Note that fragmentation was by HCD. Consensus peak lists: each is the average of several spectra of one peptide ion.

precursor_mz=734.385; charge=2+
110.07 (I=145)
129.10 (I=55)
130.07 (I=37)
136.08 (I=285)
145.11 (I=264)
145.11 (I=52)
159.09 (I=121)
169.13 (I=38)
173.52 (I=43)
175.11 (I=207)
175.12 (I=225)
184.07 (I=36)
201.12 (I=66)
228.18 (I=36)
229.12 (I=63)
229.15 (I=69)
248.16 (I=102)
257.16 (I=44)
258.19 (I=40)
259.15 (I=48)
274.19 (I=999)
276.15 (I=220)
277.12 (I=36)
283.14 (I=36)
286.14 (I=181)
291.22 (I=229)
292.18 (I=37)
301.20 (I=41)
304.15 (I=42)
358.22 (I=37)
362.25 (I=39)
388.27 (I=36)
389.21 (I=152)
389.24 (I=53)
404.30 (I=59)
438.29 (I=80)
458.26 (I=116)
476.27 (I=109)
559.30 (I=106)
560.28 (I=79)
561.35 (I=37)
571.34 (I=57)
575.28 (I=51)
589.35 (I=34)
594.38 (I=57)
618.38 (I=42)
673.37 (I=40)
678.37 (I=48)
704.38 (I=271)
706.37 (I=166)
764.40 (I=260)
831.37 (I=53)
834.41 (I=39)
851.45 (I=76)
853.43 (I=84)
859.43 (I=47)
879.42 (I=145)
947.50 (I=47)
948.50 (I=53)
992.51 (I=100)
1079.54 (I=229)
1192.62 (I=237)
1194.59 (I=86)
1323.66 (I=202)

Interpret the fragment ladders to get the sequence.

With a charge of 2+, the precursor at m/z 734.385 amounts to 1466.755 Da as a neutral molecule.

y series read C-terminus first; origin at water plus a proton (19.018):
y1 175.12: +156.10 = R
y2 274.19: +99.07 = V
y3 389.21: +115.02 = D
y? 764.40: +375.19 = a gap that may be C + K(+144.10) (this step gives no order)
y? 879.42: +115.02 = D
y? 992.51: +113.09 = L/I
y? 1192.62: +200.11 = a gap that may be L/I + S, or T + V (this step gives no order)
From the last y ion to the whole peptide (MH+): 275.14 = M with the terminal +144.10

b series, read from the N-terminus, beginning at a proton (1.007):
b1 276.15: +275.14 = M with the terminal +144.10
b2 389.24: +113.09 = L/I
b3 476.27: +87.03 = S
b4 589.35: +113.08 = L/I
b5 704.38: +115.03 = D
b6 851.45: +147.07 = F
b? 1194.59: +343.14 = a gap, left open
From: last b ion; to: whole peptide (MH+ - H2O); difference: 255.16 = a gap that may be R + V (this step gives no order)

The complement of y 389.21 lies 228.11 from b 851.45: a gap that may be D + L/I, or E + V, or M + P (this step gives no order)

What the steps support is (+144.10)-MLSLDF(228.11 Da)DVR; they leave the rest open. I and L are not distinguished.

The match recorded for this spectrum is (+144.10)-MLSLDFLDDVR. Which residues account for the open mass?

LD weighs 228.111, for the gap of 228.11.
Its calculated mass is 1466.756 Da, and the precursor gives 1466.755.

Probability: 0.99
Matched peaks:
145.11: tag ion
175.12: y1
201.12: internal LS
229.12: internal LD
248.16: a1
257.16: y2-NH3
274.19: y2
276.15: b1
389.21: y3
389.24: b2
458.26: b3-H2O
476.27: b3
561.35: a4
571.34: b4-H2O
589.35: b4
704.38: b5
764.40: y6
851.45: b6
879.42: y7
992.51: y8
1192.62: y10
1194.59: b9